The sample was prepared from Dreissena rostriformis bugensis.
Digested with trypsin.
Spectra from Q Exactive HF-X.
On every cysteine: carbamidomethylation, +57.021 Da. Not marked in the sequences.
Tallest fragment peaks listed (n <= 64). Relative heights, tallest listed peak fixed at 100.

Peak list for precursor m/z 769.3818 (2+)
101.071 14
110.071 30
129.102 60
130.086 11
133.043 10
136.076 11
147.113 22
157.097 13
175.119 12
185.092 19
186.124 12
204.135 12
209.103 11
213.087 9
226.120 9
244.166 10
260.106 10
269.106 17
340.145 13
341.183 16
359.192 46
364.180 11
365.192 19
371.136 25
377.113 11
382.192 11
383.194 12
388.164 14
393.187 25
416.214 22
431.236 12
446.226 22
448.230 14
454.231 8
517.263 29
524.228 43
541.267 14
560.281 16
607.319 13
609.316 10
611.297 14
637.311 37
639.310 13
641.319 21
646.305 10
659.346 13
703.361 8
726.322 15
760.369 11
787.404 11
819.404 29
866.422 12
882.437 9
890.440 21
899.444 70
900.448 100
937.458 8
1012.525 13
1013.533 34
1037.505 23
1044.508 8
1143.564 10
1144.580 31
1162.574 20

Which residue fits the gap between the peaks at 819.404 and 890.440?
The peaks are 71.036 apart, matching alanine (A) with residue mass 71.037.

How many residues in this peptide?
It has 13 residues.

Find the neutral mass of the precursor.
The neutral mass is 1536.749 Da, from (m/z − 1.00728) × 2.

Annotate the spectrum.
147.113: y_1, 607.319: y_5, 819.404: y_7, 890.440: y_8, 1037.505: y_9, 260.106: b_2, 388.164: b_3, 129.102: y_1-H2O, 130.086: y_1-NH3, 371.136: b_3-NH3, 101.071: a_1, 760.369: parent-H2O^2, 133.043: Imm-C(cam)

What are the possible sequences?
- QMQIFAPDKCTAK	99%

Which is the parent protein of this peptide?
60S ribosomal protein L18a (DPMN_117837, A0A9D4GGG1, Dreissena polymorpha), residues 29 to 41.

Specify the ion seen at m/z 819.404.
The identity of the m/z 819.404 peak is y_7: the last 7 residues (PDKCTAK), charge 1+.

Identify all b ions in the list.
b2 and b3.

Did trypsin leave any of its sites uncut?
1 (after K9).